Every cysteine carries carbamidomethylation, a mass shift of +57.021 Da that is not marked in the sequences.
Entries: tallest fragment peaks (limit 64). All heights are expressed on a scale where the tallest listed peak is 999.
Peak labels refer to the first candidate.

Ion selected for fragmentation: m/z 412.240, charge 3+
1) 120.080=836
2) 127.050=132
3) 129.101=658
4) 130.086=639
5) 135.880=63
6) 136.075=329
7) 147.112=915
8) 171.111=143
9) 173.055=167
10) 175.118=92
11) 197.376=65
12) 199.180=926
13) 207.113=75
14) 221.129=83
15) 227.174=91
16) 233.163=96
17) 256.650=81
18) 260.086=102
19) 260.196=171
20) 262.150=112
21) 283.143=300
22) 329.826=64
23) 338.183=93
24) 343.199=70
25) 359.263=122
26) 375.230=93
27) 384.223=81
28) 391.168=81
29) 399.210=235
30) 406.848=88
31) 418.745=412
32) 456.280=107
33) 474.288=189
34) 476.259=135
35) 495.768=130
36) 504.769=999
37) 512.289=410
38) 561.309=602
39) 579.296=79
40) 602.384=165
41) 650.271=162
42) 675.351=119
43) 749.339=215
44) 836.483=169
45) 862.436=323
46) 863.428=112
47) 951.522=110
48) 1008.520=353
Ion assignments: Imm-F 120.080, y1-H2O+ 129.101, y1-NH3+ 130.086, y1+ 147.112, internal-IG 171.111, internal-GD 173.055, a2+ 199.180, b2+ 227.174, internal-GDS 260.086, y2+ 260.196, internal-KDV 343.199, y3+ 359.263, y6++ 375.230, y7++ 418.745, y4-H2O+ 456.280, y4+ 474.288, y8++ 476.259, y9-H2O++ 495.768, y9++ 504.769, y10++ 561.309, y5+ 602.384, y7+ 836.483
Interpretation: IIGDSFKDVLK
Confidence: almost certain, 99%
Chemical formula: C57H95N13O17
Calculated mass: 1233.6969 Da
Intensity explained: 66%
Backbone bonds with an ion: 10 of 10
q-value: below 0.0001
Species: Caenorhabditis elegans
Precursor neutral mass: 1233.698 Da

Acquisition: The sample was obtained from Caenorhabditis elegans. Sample details: material: embryos; treatment: heat stress (26 °C); extract: GFP-Trap immunoprecipitation. Cleaved with trypsin. Instrument: Orbitrap Exploris 480; fragmentation: HCD.